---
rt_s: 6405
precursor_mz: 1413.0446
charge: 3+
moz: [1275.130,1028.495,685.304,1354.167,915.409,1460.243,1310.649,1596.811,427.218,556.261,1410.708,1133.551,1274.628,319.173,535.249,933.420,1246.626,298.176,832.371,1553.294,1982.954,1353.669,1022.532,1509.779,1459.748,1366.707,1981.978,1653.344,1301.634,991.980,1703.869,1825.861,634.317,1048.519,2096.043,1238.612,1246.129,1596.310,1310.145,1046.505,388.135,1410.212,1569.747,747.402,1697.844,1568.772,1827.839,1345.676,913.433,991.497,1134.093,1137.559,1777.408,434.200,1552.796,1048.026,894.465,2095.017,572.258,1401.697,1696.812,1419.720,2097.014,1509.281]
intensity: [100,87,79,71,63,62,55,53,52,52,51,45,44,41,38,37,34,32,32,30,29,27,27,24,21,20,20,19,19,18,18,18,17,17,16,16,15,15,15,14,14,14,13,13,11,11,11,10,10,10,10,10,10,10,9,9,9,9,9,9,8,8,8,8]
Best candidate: (+42.01)-AALEEEFTLSSVVLSAGPEGLLGVEQSDKTDQFLVTDSGR [0.99]
Mods: acetylation on the N-terminus | Calculated mass: 4236.0962 Da | Explained intensity: 81% | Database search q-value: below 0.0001 | Species: Homo sapiens | Neutral mass: 4236.112 Da | Order not shown by the fragments: A1-L3, P18-L21, G23-V24, S27-D28, S38-R40
Labelled peaks: 319.17 is y3; 434.20 is y4; 535.25 is y5; 634.32 is y6; 747.40 is y7; 894.47 is y8; 1022.53 is y9; 1137.56 is y10; 1238.61 is y11; 1366.71 is y12; 1568.77 is y14; 1696.81 is y15; 1825.86 is y16; 913.43 is y16 2+; 1981.98 is y18; 2095.02 is y19; 1048.03 is y19 2+; 1246.13 is y23 2+; 1274.63 is y24 2+; 1310.15 is y25 2+; 1353.67 is y26 2+; 1410.21 is y27 2+; 1459.75 is y28 2+; 1509.28 is y29 2+; 1552.80 is y30 2+; 1596.31 is y31 2+; 298.18 is b3; 427.22 is b4; 556.26 is b5; 685.30 is b6; 832.37 is b7; 933.42 is b8; 1046.51 is b9; 1133.55 is b10; 1401.70 is y27-NH3 2+; 915.41 is b8-H2O; 1028.50 is b9-H2O; 1301.63 is b12-H2O; 388.14 is internal EEE; 1246.63 is y23 2+ iso1; 1275.13 is y24 2+ iso1; 1354.17 is y26 2+ iso1; 1460.24 is y28 2+ iso1; 1509.78 is y29 2+ iso1; 1553.29 is y30 2+ iso1; 1596.81 is y31 2+ iso1

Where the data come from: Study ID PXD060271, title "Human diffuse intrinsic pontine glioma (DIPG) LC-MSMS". This one is from Homo sapiens. For digestion, trypsin was used. The peptide ions were fragmented by HCD; the mass spectrometer was Q Exactive HF.